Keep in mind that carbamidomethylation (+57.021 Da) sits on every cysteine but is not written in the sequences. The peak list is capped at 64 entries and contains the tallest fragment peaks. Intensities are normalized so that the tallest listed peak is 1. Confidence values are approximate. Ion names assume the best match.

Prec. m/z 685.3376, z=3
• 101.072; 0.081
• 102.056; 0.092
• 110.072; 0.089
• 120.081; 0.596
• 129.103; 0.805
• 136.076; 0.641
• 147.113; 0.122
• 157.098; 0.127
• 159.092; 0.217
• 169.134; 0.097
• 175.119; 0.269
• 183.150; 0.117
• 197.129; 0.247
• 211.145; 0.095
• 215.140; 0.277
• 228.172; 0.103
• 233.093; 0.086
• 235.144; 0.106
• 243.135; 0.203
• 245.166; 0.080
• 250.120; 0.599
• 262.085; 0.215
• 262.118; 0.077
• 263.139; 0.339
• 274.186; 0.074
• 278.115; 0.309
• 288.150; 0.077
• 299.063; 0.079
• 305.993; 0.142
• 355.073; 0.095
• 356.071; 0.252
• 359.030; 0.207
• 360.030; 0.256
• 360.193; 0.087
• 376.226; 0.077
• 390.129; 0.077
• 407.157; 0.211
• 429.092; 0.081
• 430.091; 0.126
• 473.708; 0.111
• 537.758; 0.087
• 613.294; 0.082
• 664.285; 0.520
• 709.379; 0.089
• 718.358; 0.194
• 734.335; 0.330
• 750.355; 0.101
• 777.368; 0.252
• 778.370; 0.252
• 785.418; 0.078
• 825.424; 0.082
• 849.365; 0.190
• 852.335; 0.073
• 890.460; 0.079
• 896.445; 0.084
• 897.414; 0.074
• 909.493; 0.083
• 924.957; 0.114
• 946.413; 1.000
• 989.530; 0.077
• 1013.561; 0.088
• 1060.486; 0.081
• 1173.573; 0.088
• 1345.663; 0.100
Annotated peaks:
y1 +R 175.12
y2 +V 274.19
y6 734.34
y7 +N(+0.98) 849.37
y8 +P 946.41
y8^2 473.71
y9^2 +K 537.76
y10 +V 1173.57
y12^2 +YV 718.36
b2 +NY 278.12
b3 +E 407.16
b3-NH3 390.13
a2 250.12
internal LVY 376.23
immonium E 102.06
immonium Y 136.08
Top hit: NYELVYVVKPN(+0.98)SDEEVR
Probability correct: 99%
Formula: C91H140N22O32
Intensity explained: 36%
Backbone bonds with an ion: 10 of 16
Protein match: Small ribosomal subunit protein bS6 (rpsF, Q181R5)
Protein positions: 3-19
Organism: Clostridioides difficile
Precursor neutral mass: 2052.991 Da

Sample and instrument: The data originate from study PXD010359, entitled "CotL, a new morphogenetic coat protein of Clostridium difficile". The sample analysed here came from Clostridioides difficile 630. Sample conditions: strain: 630; material: spores; extract: total spore proteins, urea 8 M. The protein sample was treated with trypsin for digestion. Fragmentation was carried out by HCD, with Q Exactive HF as the instrument.